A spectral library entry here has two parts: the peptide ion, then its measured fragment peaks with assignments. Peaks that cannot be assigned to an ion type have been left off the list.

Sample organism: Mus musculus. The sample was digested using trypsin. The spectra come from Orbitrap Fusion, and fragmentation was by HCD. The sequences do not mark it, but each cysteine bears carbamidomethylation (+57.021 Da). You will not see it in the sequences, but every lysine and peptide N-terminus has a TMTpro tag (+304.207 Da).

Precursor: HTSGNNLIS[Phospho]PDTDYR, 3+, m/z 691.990
<peaks>
110.071 15.55 (imm. H)
175.119 29.27 (y_1)
305.215 13.68 (tag ion)
338.182 71.19 (y_2)
344.192 7.81 (b_4^2+)
401.213 50.05 (b_5^2+)
442.276 8.67 (b_1)
449.230 11.15 (b_6-H2O^2+)
449.723 26.83 (b_6-NH3^2+)
458.234 100.00 (b_6^2+)
514.776 34.45 (b_7^2+)
543.324 7.59 (b_2)
554.259 18.47 (y_4)
630.351 14.45 (b_3)
652.258 8.77 (y_5-NH3)
669.285 9.15 (y_5)
766.336 42.70 (y_6)
835.356 32.10 (y_7-H3PO4)
915.466 14.58 (b_6)
948.443 54.74 (y_8-H3PO4)
</peaks>
Reliability: confident

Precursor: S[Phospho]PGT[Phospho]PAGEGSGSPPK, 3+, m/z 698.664
<peaks>
141.102 8.12 (internal-PA-CO)
169.097 6.26 (internal-PA)
187.071 4.47 (internal-GE)
226.118 4.88 (internal-PAG)
244.093 7.18 (internal-GEG)
274.690 38.11 (y_2^2+)
305.215 4.99 (tag ion)
323.216 100.00 (y_3^2+)
355.161 14.87 (internal-PAGE)
451.320 48.34 (y_1)
472.213 6.25 (b_1)
528.311 4.33 (b_3-H3PO4)
548.373 94.04 (y_2)
626.286 5.15 (b_3)
627.412 3.98 (y_3-H2O)
644.348 4.28 (y_11^2+)
645.426 89.89 (y_3)
709.324 76.81 (b_4-H3PO4)
732.461 11.01 (y_4)
789.481 6.11 (y_5)
876.509 4.45 (y_6)
877.416 11.14 (b_6-H3PO4)
933.527 4.74 (y_7)
934.433 4.59 (b_7-H3PO4)
</peaks>
Reliability: confident

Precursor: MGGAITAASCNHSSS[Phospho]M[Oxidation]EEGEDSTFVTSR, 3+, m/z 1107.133
<peaks>
110.071 76.21 (imm. H)
175.119 50.22 (y_1)
262.151 19.08 (y_2)
305.214 29.08 (tag ion)
363.198 69.88 (y_3)
436.255 52.80 (b_1)
462.266 29.41 (y_4)
609.335 25.65 (y_5)
621.336 63.32 (b_4)
734.421 57.76 (b_5)
738.356 38.01 (b_12^2+)
738.858 46.40 (b_12^2+ iso1)
781.872 42.95 (b_13^2+)
782.373 56.02 (b_13^2+ iso1)
797.416 100.00 (y_7)
825.389 21.41 (b_14^2+)
835.467 42.36 (b_6)
859.899 23.56 (b_15-H3PO4^2+)
906.505 38.70 (b_7)
912.446 28.98 (y_8)
977.543 56.93 (b_8)
1064.579 21.27 (b_9)
1085.800 20.28 (parent-CH4SO^3+)
1098.505 62.02 (y_10)
1224.605 18.48 (b_10)
1227.549 37.73 (y_11)
1338.644 42.86 (b_11)
1356.591 22.24 (y_12)
</peaks>
Reliability: fairly confident
Other candidates: MGGAITAASCNHSS[Phospho]SM[Oxidation]EEGEDSTFVTSR (doubtful)

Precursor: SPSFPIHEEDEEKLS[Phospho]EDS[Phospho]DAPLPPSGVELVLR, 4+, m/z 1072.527
<peaks>
110.071 19.30 (imm. H)
120.081 6.68 (imm. F)
175.119 13.77 (y_1)
392.246 19.15 (b_1)
485.291 9.07 (y_9^2+)
533.817 82.86 (y_10^2+)
535.802 14.17 (b_7^2+)
576.332 7.51 (b_3)
600.322 14.07 (b_8^2+)
664.845 8.08 (b_9^2+)
712.036 8.34 (b_13^3+)
722.356 12.30 (b_10^2+)
723.404 28.78 (b_4)
785.492 7.00 (y_7)
842.436 7.93 (internal-EKLS[Phospho])
872.525 9.39 (y_8)
933.542 28.42 (b_6)
969.573 29.37 (y_9)
1066.626 100.00 (y_10)
1276.769 21.97 (y_12)
</peaks>
Reliability: confident